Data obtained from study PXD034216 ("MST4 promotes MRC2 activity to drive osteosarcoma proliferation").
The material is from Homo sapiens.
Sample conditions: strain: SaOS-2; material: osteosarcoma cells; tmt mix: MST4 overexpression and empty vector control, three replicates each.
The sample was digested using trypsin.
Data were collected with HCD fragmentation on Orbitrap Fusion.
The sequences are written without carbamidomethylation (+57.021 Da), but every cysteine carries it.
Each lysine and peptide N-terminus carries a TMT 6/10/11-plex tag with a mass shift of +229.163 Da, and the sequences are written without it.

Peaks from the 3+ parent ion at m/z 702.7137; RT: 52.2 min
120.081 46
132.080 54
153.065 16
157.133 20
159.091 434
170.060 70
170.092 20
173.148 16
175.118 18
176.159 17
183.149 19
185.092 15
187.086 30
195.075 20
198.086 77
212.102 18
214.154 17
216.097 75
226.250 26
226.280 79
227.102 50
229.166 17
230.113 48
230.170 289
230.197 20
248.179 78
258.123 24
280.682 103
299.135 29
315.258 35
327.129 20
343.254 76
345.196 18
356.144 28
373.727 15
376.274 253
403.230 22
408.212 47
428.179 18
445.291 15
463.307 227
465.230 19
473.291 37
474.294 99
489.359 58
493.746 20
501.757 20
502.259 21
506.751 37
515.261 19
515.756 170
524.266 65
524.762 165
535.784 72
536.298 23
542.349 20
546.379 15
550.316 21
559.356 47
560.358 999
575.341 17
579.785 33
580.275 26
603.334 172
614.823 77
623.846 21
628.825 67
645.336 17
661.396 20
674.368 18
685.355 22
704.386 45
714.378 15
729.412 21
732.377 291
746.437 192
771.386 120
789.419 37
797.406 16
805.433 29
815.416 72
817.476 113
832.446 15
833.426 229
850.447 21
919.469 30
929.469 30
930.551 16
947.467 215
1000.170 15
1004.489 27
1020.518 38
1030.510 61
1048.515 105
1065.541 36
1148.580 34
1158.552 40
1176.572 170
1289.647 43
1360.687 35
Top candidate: IMEETNTQIAWPSK 99%
Molecular formula: C88[13C]8H154N20[15N]2O28S | Calculated mass: 2105.1233 Da | Share of listed intensity explained: 68% | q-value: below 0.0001 | Source protein: Protein bicaudal C homolog 1 (BICC1, Q9H694) | Position in protein: 80-93 | Neutral mass: 2105.119 Da
Labelled peaks:
m/z 376.274: y1
m/z 463.307: y2
m/z 560.358: y3
m/z 280.682: y3 2+
m/z 746.437: y4
m/z 817.476: y5
m/z 930.551: y6
m/z 343.254: b1
m/z 474.294: b2
m/z 603.334: b3
m/z 732.377: b4
m/z 833.426: b5
m/z 947.467: b6
m/z 1048.515: b7
m/z 1176.572: b8
m/z 1289.647: b9
m/z 1360.687: b10
m/z 445.291: y2-H2O
m/z 542.349: y3-H2O
m/z 729.412: y4-NH3
m/z 815.416: b5-H2O
m/z 1030.510: b7-H2O
m/z 1158.552: b8-H2O
m/z 315.258: a1
m/z 575.341: a3
m/z 704.386: a4
m/z 805.433: a5
m/z 919.469: a6
m/z 1020.518: a7
m/z 1148.580: a8
m/z 185.092: PS internal
m/z 198.086: TN-H2O internal
m/z 212.102: TQ-H2O internal
m/z 216.097: TN internal
m/z 230.113: TQ internal
m/z 258.123: AW internal
m/z 159.091: W immonium
m/z 230.170: whole tag